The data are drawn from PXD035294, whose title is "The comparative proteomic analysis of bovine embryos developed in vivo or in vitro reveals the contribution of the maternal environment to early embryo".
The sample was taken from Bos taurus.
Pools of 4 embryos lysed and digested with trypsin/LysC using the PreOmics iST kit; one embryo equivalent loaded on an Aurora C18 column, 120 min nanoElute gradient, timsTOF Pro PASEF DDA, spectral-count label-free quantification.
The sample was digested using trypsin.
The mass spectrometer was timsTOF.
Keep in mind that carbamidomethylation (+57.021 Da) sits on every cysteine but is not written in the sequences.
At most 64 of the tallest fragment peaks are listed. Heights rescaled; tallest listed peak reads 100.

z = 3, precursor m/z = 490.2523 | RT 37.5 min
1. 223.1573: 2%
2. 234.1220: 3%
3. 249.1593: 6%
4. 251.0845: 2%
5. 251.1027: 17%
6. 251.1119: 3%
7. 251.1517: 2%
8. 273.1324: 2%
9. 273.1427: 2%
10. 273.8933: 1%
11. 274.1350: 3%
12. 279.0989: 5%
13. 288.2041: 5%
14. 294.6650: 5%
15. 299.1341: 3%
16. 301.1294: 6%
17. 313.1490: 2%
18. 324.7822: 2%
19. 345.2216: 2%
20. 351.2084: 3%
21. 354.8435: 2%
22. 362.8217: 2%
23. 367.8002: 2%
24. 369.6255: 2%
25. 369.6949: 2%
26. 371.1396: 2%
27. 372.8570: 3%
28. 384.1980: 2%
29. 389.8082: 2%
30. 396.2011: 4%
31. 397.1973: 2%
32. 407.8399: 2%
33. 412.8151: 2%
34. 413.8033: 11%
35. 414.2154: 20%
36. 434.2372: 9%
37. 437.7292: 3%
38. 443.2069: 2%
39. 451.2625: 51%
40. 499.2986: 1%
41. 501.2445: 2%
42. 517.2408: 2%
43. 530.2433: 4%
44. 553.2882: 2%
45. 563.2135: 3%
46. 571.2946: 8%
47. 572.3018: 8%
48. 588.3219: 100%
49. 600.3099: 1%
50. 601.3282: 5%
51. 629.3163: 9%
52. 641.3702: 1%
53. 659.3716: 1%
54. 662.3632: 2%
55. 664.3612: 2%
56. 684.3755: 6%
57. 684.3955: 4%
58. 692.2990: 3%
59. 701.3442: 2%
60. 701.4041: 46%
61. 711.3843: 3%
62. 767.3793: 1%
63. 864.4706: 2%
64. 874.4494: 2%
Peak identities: none made
Sequence: unassigned
Precursor neutral mass: 1467.735 Da